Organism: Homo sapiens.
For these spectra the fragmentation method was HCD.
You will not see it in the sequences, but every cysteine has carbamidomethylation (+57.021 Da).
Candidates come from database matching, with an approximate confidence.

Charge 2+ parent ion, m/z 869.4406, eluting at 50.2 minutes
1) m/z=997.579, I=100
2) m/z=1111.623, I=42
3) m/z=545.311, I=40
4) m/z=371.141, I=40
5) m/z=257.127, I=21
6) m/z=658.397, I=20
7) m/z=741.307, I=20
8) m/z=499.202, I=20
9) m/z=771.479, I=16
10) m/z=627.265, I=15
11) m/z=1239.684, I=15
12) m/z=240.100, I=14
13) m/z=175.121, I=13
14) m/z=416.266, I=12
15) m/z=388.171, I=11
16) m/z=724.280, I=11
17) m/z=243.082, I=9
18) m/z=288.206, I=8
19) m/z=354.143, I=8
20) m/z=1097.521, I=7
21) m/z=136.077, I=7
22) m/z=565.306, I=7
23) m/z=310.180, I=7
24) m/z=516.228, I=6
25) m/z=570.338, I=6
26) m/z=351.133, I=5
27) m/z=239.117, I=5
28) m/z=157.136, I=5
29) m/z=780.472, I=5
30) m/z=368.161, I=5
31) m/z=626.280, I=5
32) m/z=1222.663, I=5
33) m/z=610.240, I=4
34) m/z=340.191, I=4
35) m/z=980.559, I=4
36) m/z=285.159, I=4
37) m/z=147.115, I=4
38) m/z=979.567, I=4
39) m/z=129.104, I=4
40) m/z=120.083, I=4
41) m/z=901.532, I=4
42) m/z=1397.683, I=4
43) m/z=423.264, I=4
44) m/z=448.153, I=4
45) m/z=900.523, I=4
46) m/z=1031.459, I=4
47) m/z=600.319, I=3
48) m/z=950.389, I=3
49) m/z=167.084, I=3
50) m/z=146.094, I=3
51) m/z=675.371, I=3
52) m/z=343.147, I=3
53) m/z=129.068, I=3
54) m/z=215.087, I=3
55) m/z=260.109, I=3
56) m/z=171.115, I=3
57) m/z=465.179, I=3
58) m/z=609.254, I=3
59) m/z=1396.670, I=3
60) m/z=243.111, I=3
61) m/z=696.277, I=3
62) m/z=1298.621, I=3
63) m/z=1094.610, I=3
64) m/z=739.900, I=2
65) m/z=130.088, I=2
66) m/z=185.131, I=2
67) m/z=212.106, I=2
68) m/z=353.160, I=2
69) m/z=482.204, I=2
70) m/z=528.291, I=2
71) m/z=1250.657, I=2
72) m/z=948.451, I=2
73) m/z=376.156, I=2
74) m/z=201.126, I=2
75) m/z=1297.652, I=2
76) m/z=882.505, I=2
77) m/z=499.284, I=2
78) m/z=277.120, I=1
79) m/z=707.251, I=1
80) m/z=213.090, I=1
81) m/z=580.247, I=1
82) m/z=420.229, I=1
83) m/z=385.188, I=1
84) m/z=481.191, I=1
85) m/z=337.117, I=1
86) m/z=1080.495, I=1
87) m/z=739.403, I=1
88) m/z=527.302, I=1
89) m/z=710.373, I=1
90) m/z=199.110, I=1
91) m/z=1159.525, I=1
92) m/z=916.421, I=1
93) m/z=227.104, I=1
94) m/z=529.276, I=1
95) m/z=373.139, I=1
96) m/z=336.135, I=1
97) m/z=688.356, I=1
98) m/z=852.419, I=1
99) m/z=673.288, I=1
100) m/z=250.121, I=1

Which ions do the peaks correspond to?
175.12 is y_1 +R, 288.21 is y_2 +L, 416.27 is y_3 +Q, 545.31 is y_4 +E, 658.40 is y_5 +I, 771.48 is y_6 +L, 900.52 is y_7 +E, 997.58 is y_8 +P, 1111.62 is y_9 +N, 1239.68 is y_10 +Q, 243.08 is b_2 +(-17.03)-QM, 371.14 is b_3 +Q, 499.20 is b_4 +Q, 627.27 is b_5 +Q, 741.31 is b_6 +N, 1080.50 is b_9 +PEL, 527.30 is y_4-H2O, 979.57 is y_8-H2O, 980.56 is y_8-NH3, 1222.66 is y_10-NH3, 675.37 is y_11-H2O(2+), 739.40 is y_12-H2O(2+), 481.19 is b_4-H2O, 609.25 is b_5-H2O, 610.24 is b_5-NH3, 724.28 is b_6-NH3, 215.09 is a_2, 343.15 is a_3, 199.11 is PE-CO internal, 212.11 is NP internal, 227.10 is PE internal, 243.11 is QN internal, 257.13 is QQ internal, 260.11 is MQ internal, 340.19 is PEL internal, 385.19 is QQQ internal, 388.17 is MQQ internal, 516.23 is MQQQ internal, 739.90 is y_12-H2O(2+) iso1, 901.53 is y_7 iso1

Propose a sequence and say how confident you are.
#1 (-17.03)-QMQQQNPELIEQLR	confident, 99%

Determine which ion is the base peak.
The ion y_8 accounts for m/z 997.579: the last 8 residues (PELIEQLR), charge 1+.